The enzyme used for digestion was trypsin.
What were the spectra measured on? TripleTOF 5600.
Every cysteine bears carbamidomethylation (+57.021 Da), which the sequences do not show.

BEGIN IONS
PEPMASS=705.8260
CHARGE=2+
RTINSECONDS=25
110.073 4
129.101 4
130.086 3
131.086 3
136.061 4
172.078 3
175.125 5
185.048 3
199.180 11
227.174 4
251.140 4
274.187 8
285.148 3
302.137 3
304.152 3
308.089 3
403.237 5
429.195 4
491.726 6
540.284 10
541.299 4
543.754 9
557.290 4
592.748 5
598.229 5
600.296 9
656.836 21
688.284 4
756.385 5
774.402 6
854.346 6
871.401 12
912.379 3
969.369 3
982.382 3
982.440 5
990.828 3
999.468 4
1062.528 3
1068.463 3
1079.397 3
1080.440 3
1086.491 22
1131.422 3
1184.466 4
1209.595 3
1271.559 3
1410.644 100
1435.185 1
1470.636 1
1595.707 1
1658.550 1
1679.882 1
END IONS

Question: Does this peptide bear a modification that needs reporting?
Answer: Yes. Reportable: phosphorylation on S6.

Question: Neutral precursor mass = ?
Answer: 1409.637 Da; that is (m/z − 1.00728) times 2.

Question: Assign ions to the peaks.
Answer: 274.187 y2 +VR | 403.237 y3 +E | 540.284 y4 +H | 854.346 y6 +S[Phospho]F | 969.369 y7 +D | 1184.466 y9 +SQ | 592.748 y9^2 | 227.174 b2 +LL | 557.290 b5 +SQD | 756.385 y6-98 | 871.401 y7-98 | 999.468 y8-98 | 1086.491 y9-98 | 543.754 y9-98^2 | 600.296 y10-98^2 | 199.180 a2 | 656.836 parent-98^2 | 110.073 imm(H)

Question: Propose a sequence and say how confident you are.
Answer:
  LLSQDS[Phospho]FHEVR (confidence 99%)

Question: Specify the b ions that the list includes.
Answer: b2 and b5.

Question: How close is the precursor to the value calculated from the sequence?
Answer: A theoretical m/z of 705.8243 puts the error at +2.4 ppm.